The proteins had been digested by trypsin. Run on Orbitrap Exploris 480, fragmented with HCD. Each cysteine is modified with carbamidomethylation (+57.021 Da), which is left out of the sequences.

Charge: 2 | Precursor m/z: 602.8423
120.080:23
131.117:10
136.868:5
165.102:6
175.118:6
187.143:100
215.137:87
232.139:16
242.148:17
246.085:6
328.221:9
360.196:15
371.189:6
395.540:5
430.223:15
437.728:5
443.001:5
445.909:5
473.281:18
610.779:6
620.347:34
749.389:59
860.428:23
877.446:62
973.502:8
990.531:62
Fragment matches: 175.118 [y(1)], 232.139 [y(2)], 360.196 [y(3)], 473.281 [y(4)], 620.347 [y(5)], 749.389 [y(6)], 877.446 [y(7)], 990.531 [y(8)], 215.137 [b(2)], 328.221 [b(3)], 860.428 [y(7)-NH3], 430.223 [y(7)-H2O 2+], 973.502 [y(8)-NH3], 187.143 [a(2)], 242.148 [internal LQ], 371.189 [internal LQE], 120.080 [immonium F]
Assignment: TLLQEFLQGR (90%)
Formula: C54H89N15O16
Error: +7.4 ppm
Explained intensity: 91%
Cleavages seen: 8 of 9
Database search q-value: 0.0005
Neutral mass: 1203.670 Da
Order not fixed by the main ion series: T1-L2